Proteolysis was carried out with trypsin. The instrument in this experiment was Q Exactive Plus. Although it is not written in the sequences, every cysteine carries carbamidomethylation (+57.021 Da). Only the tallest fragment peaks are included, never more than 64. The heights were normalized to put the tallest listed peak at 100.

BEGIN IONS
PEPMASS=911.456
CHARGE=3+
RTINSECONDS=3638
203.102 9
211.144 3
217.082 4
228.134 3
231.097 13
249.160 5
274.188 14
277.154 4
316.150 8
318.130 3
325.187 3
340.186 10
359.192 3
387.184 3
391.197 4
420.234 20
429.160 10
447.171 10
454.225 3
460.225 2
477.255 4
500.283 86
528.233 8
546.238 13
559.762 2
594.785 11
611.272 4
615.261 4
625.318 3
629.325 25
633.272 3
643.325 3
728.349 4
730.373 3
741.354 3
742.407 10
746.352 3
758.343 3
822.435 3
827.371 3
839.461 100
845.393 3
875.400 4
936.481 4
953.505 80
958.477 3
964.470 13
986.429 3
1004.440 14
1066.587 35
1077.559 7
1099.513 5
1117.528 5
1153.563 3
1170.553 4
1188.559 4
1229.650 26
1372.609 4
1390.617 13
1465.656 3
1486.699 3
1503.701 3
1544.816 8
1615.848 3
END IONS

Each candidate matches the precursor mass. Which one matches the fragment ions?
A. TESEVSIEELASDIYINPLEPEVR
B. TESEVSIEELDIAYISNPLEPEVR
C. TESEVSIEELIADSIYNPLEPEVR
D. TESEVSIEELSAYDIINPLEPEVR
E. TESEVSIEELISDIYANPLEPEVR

Answer: A, TESEVSIEELASDIYINPLEPEVR.

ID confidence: high
Labelled peaks: {"274.188": "y2", "500.283": "y4", "629.325": "y5", "742.407": "y6", "839.461": "y7", "420.234": "y7++", "953.505": "y8", "477.255": "y8++", "1066.587": "y9", "1229.650": "y10", "231.097": "b2", "318.130": "b3", "447.171": "b4", "546.238": "b5", "633.272": "b6", "746.352": "b7", "875.400": "b8", "1004.440": "b9", "1117.528": "b10", "1188.559": "b11", "1390.617": "b13", "1503.701": "b14", "822.435": "y7-NH3", "936.481": "y8-NH3", "429.160": "b4-H2O", "528.233": "b5-H2O", "615.261": "b6-H2O", "728.349": "b7-H2O", "986.429": "b9-H2O", "1099.513": "b10-H2O", "1170.553": "b11-H2O", "1372.609": "b13-H2O", "203.102": "a2", "211.144": "int PL", "217.082": "int ES", "228.134": "int IN", "249.160": "int IY-CO", "277.154": "int IY", "316.150": "int SEV", "325.187": "int INP", "340.186": "int PLE", "387.184": "int LASD", "391.197": "int YIN"}